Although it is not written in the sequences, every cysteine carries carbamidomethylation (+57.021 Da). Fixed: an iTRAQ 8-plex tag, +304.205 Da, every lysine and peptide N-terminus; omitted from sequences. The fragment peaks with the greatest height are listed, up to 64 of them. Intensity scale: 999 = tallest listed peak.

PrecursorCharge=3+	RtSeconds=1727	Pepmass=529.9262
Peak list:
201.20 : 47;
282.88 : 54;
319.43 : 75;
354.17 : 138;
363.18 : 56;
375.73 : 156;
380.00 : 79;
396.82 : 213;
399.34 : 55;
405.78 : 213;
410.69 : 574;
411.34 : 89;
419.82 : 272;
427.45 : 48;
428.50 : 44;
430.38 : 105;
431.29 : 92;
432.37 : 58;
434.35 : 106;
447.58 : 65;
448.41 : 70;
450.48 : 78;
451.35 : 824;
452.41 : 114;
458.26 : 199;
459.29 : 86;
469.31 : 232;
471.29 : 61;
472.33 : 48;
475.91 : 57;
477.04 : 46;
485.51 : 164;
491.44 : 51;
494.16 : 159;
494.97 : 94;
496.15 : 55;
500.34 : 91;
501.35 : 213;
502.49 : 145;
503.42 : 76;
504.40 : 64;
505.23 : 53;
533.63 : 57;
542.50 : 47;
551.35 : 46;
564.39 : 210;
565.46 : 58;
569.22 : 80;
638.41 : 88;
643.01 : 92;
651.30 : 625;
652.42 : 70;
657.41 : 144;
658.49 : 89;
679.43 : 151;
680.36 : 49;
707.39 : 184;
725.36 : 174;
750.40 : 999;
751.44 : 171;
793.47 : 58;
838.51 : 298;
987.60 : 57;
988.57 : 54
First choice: EGM(ox)SIVEAM(ox)ER
P(correct): 99%
Chemical formula: C57[13C]7H110N17[15N]O24S2
Precursor error: -1.2 ppm
Explained intensity: 55%
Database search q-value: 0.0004
Stretches of unproven order: E7-A8, E10-R11
Explained peaks: 451.35 y3, 651.30 y5, 750.40 y6, 375.73 y6^2, 475.91 y8^2, 434.35 b1, 491.44 b2, 638.41 b3, 725.36 b4, 838.51 b5, 419.82 b5^2, 469.31 b6^2, 643.01 b9^2, 410.69 b5-H2O^2, 707.39 b4-H2O or b10^2, 452.41 y3+i, 652.42 y5+i, 751.44 y6+i

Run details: Organism: Rattus rattus. Proteins were digested with trypsin. How were the spectra acquired? On LTQ Orbitrap Velos, using CID. Low-resolution MS/MS; allow 0.5 m/z on fragment masses.